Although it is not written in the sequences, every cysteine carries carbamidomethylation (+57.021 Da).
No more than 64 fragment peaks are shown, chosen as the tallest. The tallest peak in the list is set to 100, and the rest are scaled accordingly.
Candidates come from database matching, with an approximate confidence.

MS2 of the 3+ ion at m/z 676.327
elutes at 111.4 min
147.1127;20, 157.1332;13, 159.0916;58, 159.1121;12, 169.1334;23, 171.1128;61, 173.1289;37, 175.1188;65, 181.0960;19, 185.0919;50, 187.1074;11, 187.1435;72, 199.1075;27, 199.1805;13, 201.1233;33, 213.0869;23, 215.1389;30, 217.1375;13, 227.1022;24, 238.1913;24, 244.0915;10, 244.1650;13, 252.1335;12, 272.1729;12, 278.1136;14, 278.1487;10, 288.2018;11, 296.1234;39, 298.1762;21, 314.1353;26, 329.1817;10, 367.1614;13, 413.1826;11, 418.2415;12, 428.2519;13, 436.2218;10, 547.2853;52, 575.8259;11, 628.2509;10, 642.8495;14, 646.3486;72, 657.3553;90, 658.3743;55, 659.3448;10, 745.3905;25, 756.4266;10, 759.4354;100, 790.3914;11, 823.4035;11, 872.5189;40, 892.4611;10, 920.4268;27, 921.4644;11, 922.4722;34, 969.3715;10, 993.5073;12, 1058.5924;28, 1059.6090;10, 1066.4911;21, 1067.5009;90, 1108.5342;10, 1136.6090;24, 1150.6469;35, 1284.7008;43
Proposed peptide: DPTANEDPEWILVEKDR (confidence 0.99)
Formula: C88H135N23O32; Bond coverage: 11 of 16; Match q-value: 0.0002; Protein: Reticulocalbin-2 (Rcn2, Q8BP92); Position in protein: 221-237; Taxon: Mus musculus; Neutral mass: 2025.959 Da; Residues whose order the peaks leave open: D1-P2, A4-E6, P8-E9, K15-D16
Fragment annotation: immonium W = 159.0916, y1 = 175.1188, a2 = 185.0919, b2 = 213.0869, b3-H2O = 296.1234, b3 = 314.1353, b4-H2O = 367.1614, PEW internal = 413.1826, y3 = 418.2415, y7-NH3++ = 428.2519, y4 = 547.2853, b6 = 628.2509, y10++ = 642.8495, y5 = 646.3486, y6 = 759.4354, y7 = 872.5189, b9 = 969.3715, y8 = 1058.5924, y10 = 1284.7008

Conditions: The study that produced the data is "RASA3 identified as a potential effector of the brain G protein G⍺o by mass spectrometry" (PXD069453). The sample was taken from Mus musculus. Recorded for this sample: material: whole brain lysate immunoprecipitate; treatment: anti-Gαo IP, GDP; dose: 100 µM nucleotide; extract: gel plug in-gel tryptic digest. The proteins were cleaved with trypsin. Recorded on Q Exactive Plus.